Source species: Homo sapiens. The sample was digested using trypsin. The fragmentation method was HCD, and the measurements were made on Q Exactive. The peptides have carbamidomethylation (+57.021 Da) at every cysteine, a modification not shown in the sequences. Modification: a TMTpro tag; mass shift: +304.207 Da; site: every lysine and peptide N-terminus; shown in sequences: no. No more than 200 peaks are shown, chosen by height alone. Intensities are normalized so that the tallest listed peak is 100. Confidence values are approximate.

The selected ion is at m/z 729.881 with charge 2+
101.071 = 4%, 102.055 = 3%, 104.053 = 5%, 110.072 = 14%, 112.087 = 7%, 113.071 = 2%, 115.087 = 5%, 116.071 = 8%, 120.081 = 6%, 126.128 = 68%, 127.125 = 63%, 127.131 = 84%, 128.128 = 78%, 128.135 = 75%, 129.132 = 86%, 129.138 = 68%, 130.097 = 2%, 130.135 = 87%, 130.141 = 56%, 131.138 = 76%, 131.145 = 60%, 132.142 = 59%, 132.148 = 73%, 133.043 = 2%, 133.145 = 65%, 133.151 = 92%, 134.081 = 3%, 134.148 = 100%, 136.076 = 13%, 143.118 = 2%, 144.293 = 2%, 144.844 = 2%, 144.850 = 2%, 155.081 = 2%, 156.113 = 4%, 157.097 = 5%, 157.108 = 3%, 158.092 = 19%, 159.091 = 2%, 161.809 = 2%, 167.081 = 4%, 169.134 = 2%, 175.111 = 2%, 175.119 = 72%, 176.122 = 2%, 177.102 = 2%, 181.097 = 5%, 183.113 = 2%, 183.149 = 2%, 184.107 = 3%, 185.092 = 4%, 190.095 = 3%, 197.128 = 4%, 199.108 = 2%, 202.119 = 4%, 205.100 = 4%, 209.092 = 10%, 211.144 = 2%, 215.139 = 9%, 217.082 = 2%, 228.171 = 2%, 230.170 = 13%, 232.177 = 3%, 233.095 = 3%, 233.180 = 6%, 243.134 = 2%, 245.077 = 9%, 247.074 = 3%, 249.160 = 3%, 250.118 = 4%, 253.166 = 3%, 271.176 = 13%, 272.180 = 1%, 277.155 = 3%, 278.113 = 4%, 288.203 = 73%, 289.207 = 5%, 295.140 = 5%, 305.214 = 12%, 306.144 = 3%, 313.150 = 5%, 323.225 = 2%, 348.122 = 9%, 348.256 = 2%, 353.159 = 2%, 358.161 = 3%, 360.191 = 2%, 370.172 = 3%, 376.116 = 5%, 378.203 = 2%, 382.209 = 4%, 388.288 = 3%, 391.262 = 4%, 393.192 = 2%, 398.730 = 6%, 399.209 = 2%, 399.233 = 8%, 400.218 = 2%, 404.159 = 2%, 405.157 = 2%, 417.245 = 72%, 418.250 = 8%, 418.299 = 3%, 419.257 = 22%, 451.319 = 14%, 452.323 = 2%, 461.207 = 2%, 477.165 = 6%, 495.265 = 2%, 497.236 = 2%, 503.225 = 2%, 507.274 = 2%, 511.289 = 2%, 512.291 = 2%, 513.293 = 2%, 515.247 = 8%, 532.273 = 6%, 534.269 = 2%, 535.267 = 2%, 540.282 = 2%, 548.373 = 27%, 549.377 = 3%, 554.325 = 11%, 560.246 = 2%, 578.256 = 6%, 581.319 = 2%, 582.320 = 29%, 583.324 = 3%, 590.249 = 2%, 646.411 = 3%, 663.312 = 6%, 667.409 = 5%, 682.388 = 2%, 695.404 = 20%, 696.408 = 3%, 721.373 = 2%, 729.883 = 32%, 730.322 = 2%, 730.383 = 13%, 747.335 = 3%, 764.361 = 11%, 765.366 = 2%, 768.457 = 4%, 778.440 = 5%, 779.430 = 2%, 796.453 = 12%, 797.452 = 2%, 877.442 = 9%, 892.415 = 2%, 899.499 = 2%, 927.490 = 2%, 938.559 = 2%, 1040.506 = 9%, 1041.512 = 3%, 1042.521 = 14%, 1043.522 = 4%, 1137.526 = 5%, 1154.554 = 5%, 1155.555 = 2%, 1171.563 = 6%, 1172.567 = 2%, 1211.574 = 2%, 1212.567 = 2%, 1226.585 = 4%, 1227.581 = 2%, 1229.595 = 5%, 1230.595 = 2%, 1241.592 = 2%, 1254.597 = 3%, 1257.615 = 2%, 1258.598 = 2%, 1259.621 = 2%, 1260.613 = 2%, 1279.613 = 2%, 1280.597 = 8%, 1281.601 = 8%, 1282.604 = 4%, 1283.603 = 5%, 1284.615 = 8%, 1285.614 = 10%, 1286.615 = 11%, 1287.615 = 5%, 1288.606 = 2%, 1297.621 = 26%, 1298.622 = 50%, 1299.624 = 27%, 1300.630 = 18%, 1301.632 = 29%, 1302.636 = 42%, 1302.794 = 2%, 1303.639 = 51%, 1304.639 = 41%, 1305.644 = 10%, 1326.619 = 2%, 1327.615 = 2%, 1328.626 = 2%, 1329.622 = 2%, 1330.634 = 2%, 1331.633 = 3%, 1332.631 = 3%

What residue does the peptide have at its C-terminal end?
Arginine [R].

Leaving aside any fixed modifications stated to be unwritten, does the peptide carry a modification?
No, there is none to report.

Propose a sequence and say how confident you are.
NYITMDELR
Confidence: 99%

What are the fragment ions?
102.055 = immonium E, 104.053 = immonium M, 112.087 = immonium R-NH3, 126.128 = reporter ion, 127.125 = reporter ion, 127.131 = reporter ion, 128.128 = reporter ion, 128.135 = reporter ion, 129.132 = reporter ion, 129.138 = reporter ion, 130.135 = reporter ion, 130.141 = reporter ion, 131.138 = reporter ion, 131.145 = reporter ion, 132.142 = reporter ion, 132.148 = reporter ion, 133.145 = reporter ion, 133.151 = reporter ion, 134.148 = reporter ion, 136.076 = immonium Y, 157.108 = y1-H2O, 158.092 = y1-NH3, 175.119 = y1, 176.122 = y1+i, 197.128 = internal IT-H2O, 205.100 = internal TM-CO, 215.139 = internal IT, 217.082 = internal DE-CO, 233.095 = internal TM, 243.134 = internal EL, 245.077 = internal DE, 247.074 = internal MD, 249.160 = internal YI-CO, 271.176 = y2-NH3, 272.180 = y2-NH3+i, 277.155 = internal YI, 288.203 = y2, 289.207 = y2+i, 305.214 = intact tag, 348.122 = internal TMD, 358.161 = internal DEL, 360.191 = internal YIT-H2O, 376.116 = internal MDE, 378.203 = internal YIT, 391.262 = a1, 399.233 = y3-H2O, 400.218 = y3-NH3, 417.245 = y3, 418.250 = y3+i, 419.257 = b1, 461.207 = internal ITMD, 477.165 = internal TMDE, 515.247 = y4-NH3, 532.273 = y4, 554.325 = a2, 582.320 = b2, 583.324 = b2+i, 663.312 = y5, 667.409 = a3, 695.404 = b3, 696.408 = b3+i, 721.373 = precursor-NH3^2, 729.883 = precursor^2, 730.383 = precursor^2+i, 747.335 = y6-NH3, 764.361 = y6, 765.366 = y6+i, 768.457 = a4, 778.440 = b4-H2O, 779.430 = b4-NH3, 796.453 = b4, 797.452 = b4+i, 877.442 = y7, 899.499 = a5, 927.490 = b5, 1040.506 = y8, 1041.512 = y8+i, 1042.521 = b6, 1043.522 = b6+i, 1171.563 = b7, 1172.567 = b7+i

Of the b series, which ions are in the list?
b1, b2, b3, b4, b5, b6 and b7.

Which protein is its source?
Alpha-actinin-1 (ACTN1, P12814), residues 841 to 849.

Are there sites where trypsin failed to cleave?
No missed cleavages.